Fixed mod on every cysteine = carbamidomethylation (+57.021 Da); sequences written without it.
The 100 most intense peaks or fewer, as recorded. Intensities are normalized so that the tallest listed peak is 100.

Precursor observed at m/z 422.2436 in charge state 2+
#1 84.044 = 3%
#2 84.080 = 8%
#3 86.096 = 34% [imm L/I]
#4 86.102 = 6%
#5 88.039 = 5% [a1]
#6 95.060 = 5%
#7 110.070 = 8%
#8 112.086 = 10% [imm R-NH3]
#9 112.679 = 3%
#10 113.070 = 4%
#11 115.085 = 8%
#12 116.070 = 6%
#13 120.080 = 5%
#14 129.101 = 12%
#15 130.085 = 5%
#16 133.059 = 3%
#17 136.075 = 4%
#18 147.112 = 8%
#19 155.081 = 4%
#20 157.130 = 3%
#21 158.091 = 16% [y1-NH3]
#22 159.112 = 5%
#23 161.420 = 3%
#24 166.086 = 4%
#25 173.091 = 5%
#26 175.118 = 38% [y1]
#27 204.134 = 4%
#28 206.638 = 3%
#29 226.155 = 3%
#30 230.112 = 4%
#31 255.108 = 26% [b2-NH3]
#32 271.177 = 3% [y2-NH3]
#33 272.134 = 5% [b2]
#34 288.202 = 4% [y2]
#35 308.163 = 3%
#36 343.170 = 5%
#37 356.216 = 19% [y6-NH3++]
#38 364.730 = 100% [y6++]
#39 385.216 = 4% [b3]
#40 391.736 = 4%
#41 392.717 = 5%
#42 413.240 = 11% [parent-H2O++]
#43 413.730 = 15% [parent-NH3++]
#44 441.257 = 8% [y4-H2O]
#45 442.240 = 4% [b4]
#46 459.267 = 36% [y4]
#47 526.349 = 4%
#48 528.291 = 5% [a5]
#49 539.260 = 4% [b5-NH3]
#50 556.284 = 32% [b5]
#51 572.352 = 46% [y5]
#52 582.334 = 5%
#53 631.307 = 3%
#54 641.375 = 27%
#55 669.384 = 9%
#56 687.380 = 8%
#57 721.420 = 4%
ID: DRLGNIR
Reliability: 99%
Molecular formula: C34H62N14O11 | Monoisotopic mass: 842.4722 Da | Error: +0.5 ppm | Share of listed intensity explained: 68% | Bonds covered: 6 of 6 | Source protein: Uncharacterized protein (TGME49_309600, A0A125YR84) | Taxon: Toxoplasma gondii | Precursor neutral mass: 842.473 Da | Order not shown by the fragments: none

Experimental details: Origin (species): Toxoplasma gondii ME49. Experimental condition: strain: ME49; extract: in-gel tryptic digest. Protease used: trypsin. Spectrometer: Orbitrap Eclipse.